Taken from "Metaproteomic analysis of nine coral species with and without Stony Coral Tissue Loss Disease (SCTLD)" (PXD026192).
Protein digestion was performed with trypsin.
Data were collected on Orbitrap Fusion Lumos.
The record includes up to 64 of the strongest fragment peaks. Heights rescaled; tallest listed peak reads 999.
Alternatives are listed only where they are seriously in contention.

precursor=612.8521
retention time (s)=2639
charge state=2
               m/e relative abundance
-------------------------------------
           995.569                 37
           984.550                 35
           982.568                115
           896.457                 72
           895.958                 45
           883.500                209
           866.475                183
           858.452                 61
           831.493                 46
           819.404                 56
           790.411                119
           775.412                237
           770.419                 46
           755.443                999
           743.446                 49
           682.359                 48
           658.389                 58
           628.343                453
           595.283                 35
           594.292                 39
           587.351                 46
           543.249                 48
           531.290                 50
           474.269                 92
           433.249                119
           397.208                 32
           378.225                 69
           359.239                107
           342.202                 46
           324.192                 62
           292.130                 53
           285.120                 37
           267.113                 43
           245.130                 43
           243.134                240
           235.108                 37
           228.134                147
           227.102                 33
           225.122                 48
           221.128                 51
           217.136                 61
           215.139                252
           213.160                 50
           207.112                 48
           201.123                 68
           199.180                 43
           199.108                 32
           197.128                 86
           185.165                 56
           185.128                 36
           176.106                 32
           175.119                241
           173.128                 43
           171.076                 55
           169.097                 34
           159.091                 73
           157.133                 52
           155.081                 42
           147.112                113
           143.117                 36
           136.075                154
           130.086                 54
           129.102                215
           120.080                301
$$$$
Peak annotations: 175.119 = y1 | 359.239 = y3 | 474.269 = y4 | 587.351 = y5 | 658.389 = y6 | 755.443 = y7 | 378.225 = y7++ | 883.500 = y8 | 342.202 = b3 | 433.249 = y8-H2O++ | 324.192 = b3-H2O | 201.123 = a2 | 397.208 = int(PAID)
Proposed peptide: DILQPAIDLAR [99%]
Modified residues: none
Chemical formula: C54H93N15O17
Calculated mass: 1223.6874 Da
Share of listed intensity explained: 33%
Backbone bonds with an ion: 7 of 10
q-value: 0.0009
Order not shown by the fragments: D1-L3, L9-A10